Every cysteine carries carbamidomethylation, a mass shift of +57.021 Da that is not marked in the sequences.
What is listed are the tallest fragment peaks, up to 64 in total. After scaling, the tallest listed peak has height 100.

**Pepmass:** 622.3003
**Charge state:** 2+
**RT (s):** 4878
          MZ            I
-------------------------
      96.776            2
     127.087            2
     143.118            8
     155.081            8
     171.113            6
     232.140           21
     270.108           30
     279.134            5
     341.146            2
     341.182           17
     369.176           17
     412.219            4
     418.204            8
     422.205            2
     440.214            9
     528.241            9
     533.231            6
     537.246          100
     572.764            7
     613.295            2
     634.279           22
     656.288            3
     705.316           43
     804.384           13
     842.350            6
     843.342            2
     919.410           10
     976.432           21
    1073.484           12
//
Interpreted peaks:
232.140,y2 +GR
418.204,y4 +AD
533.231,y5 +D
634.279,y6 +T
705.316,y7 +A
804.384,y8 +V
919.410,y9 +D
976.432,y10 +G
1073.484,y11 +P
537.246,y11++
572.764,y12++ +A
171.113,b2 +VA
440.214,b5 +PGD
528.241,y11-H2O++
422.205,b5-H2O
143.118,a2
412.219,a5
613.295,p-H2O++
127.087,int PG-CO
155.081,int PG
270.108,int PGD
341.146,int APGD
369.176,int PGDV
Peptide call: VAPGDVATDADGR (0.99)
Mods: none | Molecular formula: C50H82N16O21 | Monoisotopic mass: 1242.5840 Da | Precursor error: +1.6 ppm | Share of listed intensity explained: 91% | Bond coverage: 10 of 12 | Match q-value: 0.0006 | Precursor neutral mass: 1242.586 Da | Order taken from the database: A10-D11, G12-R13

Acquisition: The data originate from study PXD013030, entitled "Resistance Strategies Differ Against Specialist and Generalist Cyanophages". The protease used was trypsin. Fragmentation was carried out by HCD, with Q Exactive as the instrument.